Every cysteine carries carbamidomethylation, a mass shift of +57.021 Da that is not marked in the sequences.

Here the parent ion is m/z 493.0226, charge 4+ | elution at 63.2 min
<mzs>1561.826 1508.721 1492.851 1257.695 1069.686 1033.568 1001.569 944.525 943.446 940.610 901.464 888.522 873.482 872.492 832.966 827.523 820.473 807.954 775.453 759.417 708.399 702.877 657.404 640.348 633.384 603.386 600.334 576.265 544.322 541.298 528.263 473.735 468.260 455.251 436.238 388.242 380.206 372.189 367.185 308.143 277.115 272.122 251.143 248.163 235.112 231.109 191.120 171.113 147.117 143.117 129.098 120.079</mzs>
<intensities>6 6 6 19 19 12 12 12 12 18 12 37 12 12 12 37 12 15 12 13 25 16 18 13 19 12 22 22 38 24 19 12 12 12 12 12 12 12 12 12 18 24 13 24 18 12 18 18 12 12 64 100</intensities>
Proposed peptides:
1) GLPSSLFELHLDGNKITK	90%
Mods: none; Error: -3.4 ppm; Intensity explained: 18%; Bond coverage: 6 of 17; Residues the ladder does not order: G1-L2, P3-S4, S5-L9, L11-G13, N14-I16, T17-K18
What each peak is: 248.16: y2 +TK, 603.39: y5 +NKI, 888.52: y8 +LDG, 807.95: y14++, 600.33: y16+++ +PS, 171.11: b2 +GL, 944.53: b9, 541.30: b10++ +H, 143.12: a2

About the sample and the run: Source organism: Cyprinus carpio. Recorded for this sample: material: skin mucus; treatment: non-exposed control; group: non-exposed control. Peptides were generated by digestion with trypsin. For these measurements the instrument was TripleTOF 5600.